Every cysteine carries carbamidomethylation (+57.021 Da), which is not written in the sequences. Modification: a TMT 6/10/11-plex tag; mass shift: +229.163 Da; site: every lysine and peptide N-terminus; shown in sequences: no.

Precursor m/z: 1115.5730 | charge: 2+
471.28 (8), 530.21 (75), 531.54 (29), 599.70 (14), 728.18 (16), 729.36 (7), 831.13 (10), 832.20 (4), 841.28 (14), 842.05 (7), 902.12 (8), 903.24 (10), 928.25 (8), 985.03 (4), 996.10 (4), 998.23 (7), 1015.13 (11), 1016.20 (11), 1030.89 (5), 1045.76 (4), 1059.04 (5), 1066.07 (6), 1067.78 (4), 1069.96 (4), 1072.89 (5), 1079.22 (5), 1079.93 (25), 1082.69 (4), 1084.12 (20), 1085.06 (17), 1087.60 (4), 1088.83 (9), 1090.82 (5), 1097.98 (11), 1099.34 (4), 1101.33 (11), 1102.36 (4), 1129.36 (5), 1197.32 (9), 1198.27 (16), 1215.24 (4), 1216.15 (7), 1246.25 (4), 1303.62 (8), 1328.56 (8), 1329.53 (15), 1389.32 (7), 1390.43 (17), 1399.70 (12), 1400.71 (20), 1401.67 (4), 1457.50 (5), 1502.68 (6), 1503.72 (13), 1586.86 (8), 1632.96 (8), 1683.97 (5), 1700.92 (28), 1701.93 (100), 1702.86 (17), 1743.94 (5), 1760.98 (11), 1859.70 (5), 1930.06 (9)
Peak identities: 530.21 y(4), 831.13 y(7) +GED, 902.12 y(8) +A, 1015.13 y(9) +L, 1389.32 y(13), 1502.68 y(14) +L, 471.28 b(3) +AAV, 728.18 b(5) +QE, 841.28 b(6) +L, 928.25 b(7) +S, 1328.56 b(11), 1399.70 b(12) +A, 1700.92 b(15) +GED, 1197.32 y(11)-H2O or b(10)-H2O, 1198.27 y(11)-NH3 or b(10)-NH3, 729.36 b(5) M+1, 832.20 y(7) M+1
Rank 1: AAVQELSSSILAGEDPEER
Probability: 0.99
Monoisotopic mass: 2229.1328 Da; Mass error: -0.6 ppm; Intensity explained: 33%; Bond coverage: 8 of 18; Protein: Presenilin-1 (PSEN1, P49768); Protein positions: 359-377; Taxon: Homo sapiens; Measured neutral mass: 2229.131 Da; Order not shown by the fragments: A1-V3, Q4-E5, S8-I10, G13-D15, P16-R19

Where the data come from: Derived from Homo sapiens. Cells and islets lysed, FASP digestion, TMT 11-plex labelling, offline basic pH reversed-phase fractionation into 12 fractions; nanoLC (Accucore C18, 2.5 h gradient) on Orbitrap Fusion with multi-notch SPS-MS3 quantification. Sample conditions: run type: fraction series; material: hiPSC-derived pancreatic endocrine cells and adult pancreatic islets (mixed in TMT pool); extract: basic pH reversed-phase peptide fraction. The peptides come from proteins digested with trypsin. The measurements used Orbitrap Fusion as the mass spectrometer and CID for fragmentation. Low-resolution MS/MS; allow 0.5 m/z on fragment masses.